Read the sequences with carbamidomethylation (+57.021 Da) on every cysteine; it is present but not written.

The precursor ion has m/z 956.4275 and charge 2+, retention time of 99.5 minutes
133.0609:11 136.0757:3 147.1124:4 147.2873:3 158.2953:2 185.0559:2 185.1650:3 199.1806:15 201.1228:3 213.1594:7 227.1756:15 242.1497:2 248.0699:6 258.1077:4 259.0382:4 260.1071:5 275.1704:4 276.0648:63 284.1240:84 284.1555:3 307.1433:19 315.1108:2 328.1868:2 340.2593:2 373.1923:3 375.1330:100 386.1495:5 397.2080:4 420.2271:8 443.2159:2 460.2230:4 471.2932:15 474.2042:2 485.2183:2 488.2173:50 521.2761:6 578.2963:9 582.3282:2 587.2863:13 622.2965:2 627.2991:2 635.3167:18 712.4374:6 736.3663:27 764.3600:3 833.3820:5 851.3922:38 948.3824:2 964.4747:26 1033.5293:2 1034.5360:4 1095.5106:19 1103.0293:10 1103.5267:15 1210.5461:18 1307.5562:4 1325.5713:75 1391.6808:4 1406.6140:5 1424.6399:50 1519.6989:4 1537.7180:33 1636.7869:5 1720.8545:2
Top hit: DCVLVDDMIDTGGTLCK [0.99]
PTMs: only the fixed ones
Elemental formula: C77H130N20O30S3
Precursor error: -1.0 ppm
Backbone bonds with an ion: 15 of 16
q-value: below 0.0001
Protein match: Ribose-phosphate pyrophosphokinase (prs, P0A719)
Ions assigned:
133.0609 11 ?
136.0757 3 ?
147.1124 4 y1
147.2873 3 ?
158.2953 2 ?
185.0559 2 ?
185.1650 3 int. VL-28
199.1806 15 ?
201.1228 3 ?
213.1594 7 int. VL
227.1756 15 ?
242.1497 2 ?
248.0699 6 a2
258.1077 4 ?
259.0382 4 ?
260.1071 5 int. CV
275.1704 4 ?
276.0648 63 b2
284.1240 84 ?
284.1555 3 ?
307.1433 19 y2
315.1108 2 ?
328.1868 2 int. LVD
340.2593 2 ?
373.1923 3 int. CVL
375.1330 100 b3
386.1495 5 ?
397.2080 4 ?
420.2271 8 y3
443.2159 2 int. LVDD
460.2230 4 a4
471.2932 15 ?
474.2042 2 ?
485.2183 2 ?
488.2173 50 b4
521.2761 6 y4
578.2963 9 y5
582.3282 2 ?
587.2863 13 b5
622.2965 2 ?
627.2991 2 ?
635.3167 18 y6
712.4374 6 ?
736.3663 27 y7
764.3600 3 ?
833.3820 5 y8-18
851.3922 38 y8
948.3824 2 b8
964.4747 26 y9
1033.5293 2 ?
1034.5360 4 ?
1095.5106 19 y10
1103.0293 10 ?
1103.5267 15 ?
1210.5461 18 y11
1307.5562 4 y12-18
1325.5713 75 y12
1391.6808 4 ?
1406.6140 5 ?
1424.6399 50 y13
1519.6989 4 y14-18
1537.7180 33 y14
1636.7869 5 y15
1720.8545 2 ?

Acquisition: Organism: Escherichia coli. Conditions of this sample: strain: K-12; material: cell pellet; medium: M9 minimal medium with glucose. The sample was digested using trypsin. Note that the data were acquired on Q Exactive Plus with HCD fragmentation.